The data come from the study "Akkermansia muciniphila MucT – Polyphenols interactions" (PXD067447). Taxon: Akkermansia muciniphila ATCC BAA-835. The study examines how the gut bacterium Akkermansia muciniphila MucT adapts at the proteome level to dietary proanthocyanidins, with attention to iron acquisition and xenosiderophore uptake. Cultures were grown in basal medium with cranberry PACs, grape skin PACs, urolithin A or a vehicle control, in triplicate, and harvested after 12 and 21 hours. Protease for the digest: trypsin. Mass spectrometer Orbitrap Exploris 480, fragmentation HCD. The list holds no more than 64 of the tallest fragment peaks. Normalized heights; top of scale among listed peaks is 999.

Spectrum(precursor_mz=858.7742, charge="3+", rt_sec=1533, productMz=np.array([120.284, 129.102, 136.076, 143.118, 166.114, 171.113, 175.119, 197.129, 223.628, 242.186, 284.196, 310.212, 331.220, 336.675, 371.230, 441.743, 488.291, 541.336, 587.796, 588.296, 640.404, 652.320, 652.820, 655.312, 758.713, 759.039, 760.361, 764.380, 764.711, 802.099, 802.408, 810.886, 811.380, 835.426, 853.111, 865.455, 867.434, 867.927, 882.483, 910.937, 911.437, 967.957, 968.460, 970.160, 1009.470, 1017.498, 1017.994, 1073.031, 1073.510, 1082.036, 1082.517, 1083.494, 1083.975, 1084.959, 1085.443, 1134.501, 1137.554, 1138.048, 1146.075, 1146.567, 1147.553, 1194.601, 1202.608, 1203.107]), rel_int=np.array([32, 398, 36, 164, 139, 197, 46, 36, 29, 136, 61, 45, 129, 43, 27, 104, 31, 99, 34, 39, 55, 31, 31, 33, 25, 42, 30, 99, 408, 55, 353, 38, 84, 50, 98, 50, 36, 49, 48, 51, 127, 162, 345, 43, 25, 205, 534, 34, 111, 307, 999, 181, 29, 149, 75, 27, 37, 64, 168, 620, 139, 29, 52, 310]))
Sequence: AVIKEVNSLTSEEYEPLPEDRR (0.99)
Precursor mass error: +1.3 ppm; Share of listed intensity explained: 35%; Protein: Phosphoglucomutase/phosphomannomutase alpha/beta/alpha domain I (Amuc_0155, B2ULV5); Protein positions: 223-244; Species: Akkermansia muciniphila; Precursor neutral mass: 2573.301 Da; Order taken from the database: A1-V2, K4-E5, S11-E12, Y14-E15, P16-L17, P18-E19
Ion assignments:
- imm(Y), 136.076
- a2, 143.118
- y2²⁺, 166.114
- b2, 171.113
- y1, 175.119
- y3²⁺, 223.628
- b3, 284.196
- y2, 331.220
- y5²⁺, 336.675
- internal-IKE, 371.230
- y7²⁺, 441.743
- b5, 541.336
- y9²⁺, 587.796
- y9²⁺+i, 588.296
- b6, 640.404
- y10²⁺, 652.320
- y10²⁺+i, 652.820
- y5-NH3, 655.312
- y12²⁺, 760.361
- y19³⁺, 764.380
- y13²⁺, 810.886
- p-NH3³⁺, 853.111
- y7-NH3, 865.455
- y14²⁺, 867.434
- y7, 882.483
- y15²⁺, 910.937
- y16²⁺, 967.957
- y16²⁺+i, 968.460
- y17²⁺, 1017.498
- y18-NH3²⁺, 1073.510
- y19-NH3²⁺, 1137.554
- y19-NH3²⁺+i, 1138.048
- y19²⁺, 1146.075
- y20²⁺, 1202.608